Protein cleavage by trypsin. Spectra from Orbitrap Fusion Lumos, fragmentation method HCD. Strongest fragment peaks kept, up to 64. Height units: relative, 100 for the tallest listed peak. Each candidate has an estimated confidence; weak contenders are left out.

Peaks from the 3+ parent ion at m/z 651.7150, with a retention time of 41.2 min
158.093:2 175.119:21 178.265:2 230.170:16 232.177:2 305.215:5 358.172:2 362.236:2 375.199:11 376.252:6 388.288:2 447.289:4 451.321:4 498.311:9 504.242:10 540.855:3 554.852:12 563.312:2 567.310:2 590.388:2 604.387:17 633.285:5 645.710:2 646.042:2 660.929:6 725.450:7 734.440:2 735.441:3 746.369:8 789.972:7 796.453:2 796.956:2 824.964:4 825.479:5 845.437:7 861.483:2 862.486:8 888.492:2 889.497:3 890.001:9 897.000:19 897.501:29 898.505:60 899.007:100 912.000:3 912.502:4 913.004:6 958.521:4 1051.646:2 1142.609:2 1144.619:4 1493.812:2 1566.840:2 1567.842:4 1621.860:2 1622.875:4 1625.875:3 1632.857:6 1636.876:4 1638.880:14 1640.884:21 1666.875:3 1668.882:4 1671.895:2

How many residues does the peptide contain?
12 amino acid residues.

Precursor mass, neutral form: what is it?
1952.123 Da, calculated as (m/z − 1.00728) × 3.

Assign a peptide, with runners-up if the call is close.
1. (+304.21)-GSNK(+304.21)LVIEEAER 99%

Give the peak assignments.
175.119 is y1 +R; 375.199 is y3 +AE; 504.242 is y4 +E; 633.285 is y5 +E; 746.369 is y6 +I; 845.437 is y7 +V; 958.521 is y8 +L; 796.453 is y11^2 +SNK(+304.21); 362.236 is b1 +(+304.21)-G; 563.312 is b3 +SN; 498.311 is b4^2 +K(+304.21); 554.852 is b5^2 +L; 604.387 is b6^2 +V; 660.929 is b7^2 +I; 725.450 is b8^2 +E; 789.972 is b9^2 +E; 158.093 is y1-17; 358.172 is y3-17; 645.710 is precursor-18^3; 646.042 is precursor-17^3; 305.215 is tag ion; 796.956 is y11^2 iso1

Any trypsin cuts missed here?
Cleavage was missed after K4, for a total of 1.

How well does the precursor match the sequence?
The expected m/z is 651.7135, making the error +2.2 ppm.

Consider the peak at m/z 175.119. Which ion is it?
The peak at m/z 175.119 is the ion y1, which here means the last residue (R), charge 1+.

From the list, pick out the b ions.
b1, b3, b4, b5, b6, b7, b8 and b9.